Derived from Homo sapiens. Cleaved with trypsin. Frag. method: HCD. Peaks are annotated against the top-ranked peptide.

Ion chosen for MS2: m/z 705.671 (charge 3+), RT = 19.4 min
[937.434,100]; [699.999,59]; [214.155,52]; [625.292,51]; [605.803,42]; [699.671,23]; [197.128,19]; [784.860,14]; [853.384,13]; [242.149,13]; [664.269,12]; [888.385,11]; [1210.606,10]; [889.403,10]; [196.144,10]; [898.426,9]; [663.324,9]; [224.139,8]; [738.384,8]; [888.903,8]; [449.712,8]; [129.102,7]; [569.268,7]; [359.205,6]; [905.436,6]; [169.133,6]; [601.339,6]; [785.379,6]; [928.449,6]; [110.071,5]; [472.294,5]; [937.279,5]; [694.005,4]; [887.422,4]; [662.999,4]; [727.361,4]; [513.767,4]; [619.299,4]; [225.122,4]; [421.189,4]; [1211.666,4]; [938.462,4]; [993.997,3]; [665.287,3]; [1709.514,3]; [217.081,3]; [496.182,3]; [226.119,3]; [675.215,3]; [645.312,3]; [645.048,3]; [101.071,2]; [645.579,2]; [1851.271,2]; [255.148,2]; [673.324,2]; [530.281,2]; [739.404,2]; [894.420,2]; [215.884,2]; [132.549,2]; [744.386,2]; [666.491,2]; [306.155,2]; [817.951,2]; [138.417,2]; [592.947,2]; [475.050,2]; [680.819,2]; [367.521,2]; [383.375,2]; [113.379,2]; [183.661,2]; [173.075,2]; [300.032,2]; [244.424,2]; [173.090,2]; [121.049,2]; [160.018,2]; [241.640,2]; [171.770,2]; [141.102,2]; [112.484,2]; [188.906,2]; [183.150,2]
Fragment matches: [(101.071, "a1"), (110.071, "immonium H"), (214.155, "a2"), (224.139, "b2-18"), (225.122, "b2-17"), (242.149, "b2"), (255.148, "y2-17"), (306.155, "internal PAH"), (359.205, "y3"), (449.712, "y7^2"), (472.294, "y4"), (496.182, "internal HDQD"), (513.767, "y8^2"), (530.281, "b5-17"), (601.339, "y5"), (605.803, "y10^2"), (625.292, "y16^3"), (645.312, "b6-17"), (663.324, "y11^2"), (664.269, "internal PAHDQD"), (699.671, "precursor-18^3"), (699.999, "precursor-17^3"), (727.361, "y12^2"), (738.384, "y6"), (784.860, "y13^2"), (853.384, "y14^2"), (888.385, "b8-17"), (888.903, "y15^2"), (889.403, "y15^2 M+1"), (898.426, "y7"), (937.434, "y16^2"), (1210.606, "y10")]
Rank 1: QLPAHDQDPSKC[Carbamidomethyl]HELSPR (99%)
PTMs: carbamidomethylation on C12; Monoisotopic mass: 2113.9963 Da; Intensity explained: 74%; Bonds covered: 13 of 17; Residues the ladder does not order: Q1-L2, P9-S10, S16-R18